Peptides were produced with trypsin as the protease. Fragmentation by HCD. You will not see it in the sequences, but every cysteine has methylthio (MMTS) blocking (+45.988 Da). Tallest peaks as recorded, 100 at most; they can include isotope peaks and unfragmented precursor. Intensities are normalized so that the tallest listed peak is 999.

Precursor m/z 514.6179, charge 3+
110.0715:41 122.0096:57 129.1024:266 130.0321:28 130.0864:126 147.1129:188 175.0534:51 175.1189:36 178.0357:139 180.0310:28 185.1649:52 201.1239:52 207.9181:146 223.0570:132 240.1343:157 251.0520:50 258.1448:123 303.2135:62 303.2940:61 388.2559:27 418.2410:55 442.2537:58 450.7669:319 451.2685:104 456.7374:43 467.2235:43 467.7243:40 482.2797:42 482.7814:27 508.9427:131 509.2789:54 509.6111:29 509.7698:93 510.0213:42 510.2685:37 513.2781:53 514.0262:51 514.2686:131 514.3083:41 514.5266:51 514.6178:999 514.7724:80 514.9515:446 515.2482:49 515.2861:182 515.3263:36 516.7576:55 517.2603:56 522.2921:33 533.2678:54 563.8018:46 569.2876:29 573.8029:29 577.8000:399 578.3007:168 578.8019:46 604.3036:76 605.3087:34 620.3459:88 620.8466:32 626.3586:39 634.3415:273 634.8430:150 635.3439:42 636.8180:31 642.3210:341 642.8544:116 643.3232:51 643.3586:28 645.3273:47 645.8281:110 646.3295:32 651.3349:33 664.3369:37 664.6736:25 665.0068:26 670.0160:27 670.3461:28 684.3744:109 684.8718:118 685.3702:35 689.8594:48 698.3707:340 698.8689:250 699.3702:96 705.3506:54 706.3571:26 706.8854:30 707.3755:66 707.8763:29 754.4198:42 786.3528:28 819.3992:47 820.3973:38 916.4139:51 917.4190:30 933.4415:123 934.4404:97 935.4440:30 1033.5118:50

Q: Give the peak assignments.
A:
y1-H2O	129.10
y1-NH3	130.09
y1	147.11
y2-NH3	258.14
y3	388.26
y7-NH3 2+	442.25
y7 2+	450.77
y7 2+ isotope	451.27
b7 2+	456.74
precursor-NH3 3+	508.94
precursor-NH3 3+ isotope	509.28
precursor-NH3 3+ 2nd isotope	509.61
int(NRLE)	513.28
precursor 3+	514.62
precursor 3+ isotope	514.95
precursor 3+ 2nd isotope	515.29
y9-H2O 2+	563.80
b9-NH3 2+	569.29
b9 2+	577.80
b9 2+ isotope	578.30
b9 2+ 2nd isotope	578.80
b10 2+	634.34
b10 2+ isotope	634.84
b10 2+ 2nd isotope	635.34
b5	642.32
b5 isotope	643.32
y11-H2O 2+	684.37
y11-H2O 2+ isotope	684.87
y11-H2O 2+ 2nd isotope	685.37
b11-NH3 2+	689.86
b11 2+	698.37
b11 2+ isotope	698.87
b11 2+ 2nd isotope	699.37

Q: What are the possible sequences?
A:
1) RIQEDNRLELQK (confidence 99%)

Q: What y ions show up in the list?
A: y1, y3 and y7.

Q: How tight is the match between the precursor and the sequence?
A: Theoretical m/z 514.6180; mass error -0.2 ppm.

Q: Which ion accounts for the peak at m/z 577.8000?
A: m/z 577.8000 represents b9 2+, namely the first 9 residues (RIQEDNRLE), charge 2+.

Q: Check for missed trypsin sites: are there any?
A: It contains 2, located after R1 and R7.